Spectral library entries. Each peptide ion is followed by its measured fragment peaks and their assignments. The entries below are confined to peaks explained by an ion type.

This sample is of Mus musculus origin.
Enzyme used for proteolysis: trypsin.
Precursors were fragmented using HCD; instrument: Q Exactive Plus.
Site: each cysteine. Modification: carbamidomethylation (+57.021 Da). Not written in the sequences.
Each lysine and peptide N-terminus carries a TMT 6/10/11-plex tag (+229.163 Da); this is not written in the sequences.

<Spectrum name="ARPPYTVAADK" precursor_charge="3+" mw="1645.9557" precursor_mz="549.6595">
<MZ>136.075 230.169 269.170 301.206 317.696 376.274 440.281 449.751 457.307 458.265 491.302 507.799 543.317 562.338 633.375 636.348 636.849 732.446 797.445 833.487</MZ>
<i>19 100 22 5 8 65 32 6 8 11 13 8 13 26 34 12 16 8 6 5</i>
<assignment>"imm Y" "whole tag" "b3-NH3^2" "b1" "b4-NH3^2" "y1" "b2-NH3" "b6-NH3^2" "b2" "b6^2" "y2" "b7^2" "b8^2" "y3" "y4" "b10^2" "b10^2+i" "y5" "b5-NH3" "y6"</assignment>
</Spectrum>
Confidence: confident

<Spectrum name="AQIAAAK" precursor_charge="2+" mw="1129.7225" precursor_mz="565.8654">
<MZ>101.071 230.169 273.211 301.206 376.274 401.269 429.264 447.310 514.352 518.347 542.348 589.384 613.383 684.421 702.468 755.460 813.502 830.524</MZ>
<i>3 100 18 28 27 8 41 17 11 17 19 26 18 14 10 8 4 6</i>
<assignment>"imm Q" "whole tag" "a1" "b1" "y1" "a2" "b2" "y2" "a3" "y3" "b3" "y4" "b4" "b5" "y5" "b6" "y6-NH3" "y6"</assignment>
</Spectrum>
Confidence: confident

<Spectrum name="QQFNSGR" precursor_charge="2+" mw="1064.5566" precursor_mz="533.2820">
<MZ>101.071 112.087 120.080 158.092 175.118 215.113 230.169 302.145 330.232 358.227 416.189 486.284 524.279 524.769 633.353 708.341 747.393 834.427</MZ>
<i>5 12 29 34 56 18 100 5 9 18 7 21 5 10 8 8 10 4</i>
<assignment>"imm Q" "imm R-NH3" "imm F" "y1-NH3" "y1" "y2-NH3" "whole tag" "y3-NH3" "a1" "b1" "y4-NH3" "b2" "precursor-H2O^2" "precursor-NH3^2" "b3" "y6" "b4" "b5"</assignment>
</Spectrum>
Confidence: confident